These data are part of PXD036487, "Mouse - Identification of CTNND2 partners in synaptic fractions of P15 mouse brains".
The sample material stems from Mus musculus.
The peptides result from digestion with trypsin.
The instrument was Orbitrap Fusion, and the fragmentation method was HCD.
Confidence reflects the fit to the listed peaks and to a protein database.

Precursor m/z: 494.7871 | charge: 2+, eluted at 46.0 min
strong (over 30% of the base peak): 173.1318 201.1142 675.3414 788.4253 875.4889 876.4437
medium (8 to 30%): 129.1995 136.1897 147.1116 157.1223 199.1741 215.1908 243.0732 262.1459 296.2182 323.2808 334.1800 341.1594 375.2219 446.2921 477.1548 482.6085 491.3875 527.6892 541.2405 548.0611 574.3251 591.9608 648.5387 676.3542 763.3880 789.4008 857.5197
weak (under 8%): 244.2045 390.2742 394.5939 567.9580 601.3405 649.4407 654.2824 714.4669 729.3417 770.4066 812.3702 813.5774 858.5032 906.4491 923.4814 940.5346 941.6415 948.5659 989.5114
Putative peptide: ISLTQALDK
Confidence: confident
Mass error: -0.4 ppm
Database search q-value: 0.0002
Species: Mus musculus
Observed mass: 987.560 Da
Order not fixed by the main ion series: Q5-A6
Peak labels: 875.49 [y8] | 788.43 [y7] | 675.34 [y6] | 173.13 [a2] | 676.35 [y6 13C] | 574.33 [y5] | 147.11 [y1] | 375.22 [y3] | 262.15 [y2] | 770.41 [y7-H2O]